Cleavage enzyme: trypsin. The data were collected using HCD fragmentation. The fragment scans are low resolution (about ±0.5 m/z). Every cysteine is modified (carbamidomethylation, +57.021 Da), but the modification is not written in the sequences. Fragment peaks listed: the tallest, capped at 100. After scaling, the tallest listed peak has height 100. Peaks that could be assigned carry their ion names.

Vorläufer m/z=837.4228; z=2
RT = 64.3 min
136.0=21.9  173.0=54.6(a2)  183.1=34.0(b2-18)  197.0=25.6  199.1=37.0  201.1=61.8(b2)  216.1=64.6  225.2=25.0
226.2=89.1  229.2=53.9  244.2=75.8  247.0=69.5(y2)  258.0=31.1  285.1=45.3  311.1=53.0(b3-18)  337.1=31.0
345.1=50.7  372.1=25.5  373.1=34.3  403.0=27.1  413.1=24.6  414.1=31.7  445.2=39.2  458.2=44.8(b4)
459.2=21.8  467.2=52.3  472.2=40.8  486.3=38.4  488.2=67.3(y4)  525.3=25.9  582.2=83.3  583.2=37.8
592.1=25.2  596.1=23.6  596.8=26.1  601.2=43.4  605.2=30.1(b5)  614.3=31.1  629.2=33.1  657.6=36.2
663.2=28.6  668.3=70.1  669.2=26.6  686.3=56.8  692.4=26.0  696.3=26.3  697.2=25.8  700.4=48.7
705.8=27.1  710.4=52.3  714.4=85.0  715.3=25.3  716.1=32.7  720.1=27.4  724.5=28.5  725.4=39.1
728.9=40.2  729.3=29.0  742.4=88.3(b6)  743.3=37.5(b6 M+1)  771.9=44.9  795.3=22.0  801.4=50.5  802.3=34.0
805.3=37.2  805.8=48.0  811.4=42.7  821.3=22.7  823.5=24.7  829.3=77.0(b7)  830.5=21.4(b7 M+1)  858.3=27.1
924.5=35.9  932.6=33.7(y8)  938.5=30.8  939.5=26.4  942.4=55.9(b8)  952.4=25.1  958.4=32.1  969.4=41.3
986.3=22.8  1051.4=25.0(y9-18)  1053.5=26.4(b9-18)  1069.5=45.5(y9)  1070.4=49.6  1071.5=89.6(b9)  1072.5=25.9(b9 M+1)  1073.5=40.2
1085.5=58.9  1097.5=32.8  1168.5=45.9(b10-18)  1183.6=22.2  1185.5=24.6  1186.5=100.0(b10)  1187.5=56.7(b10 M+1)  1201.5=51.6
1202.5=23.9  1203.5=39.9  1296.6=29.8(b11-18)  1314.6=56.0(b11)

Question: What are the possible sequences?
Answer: {"LSQEFHSLEDKLDL": 0.99}

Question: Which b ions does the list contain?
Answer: b2, b4, b5, b6, b7, b8, b9, b10 and b11.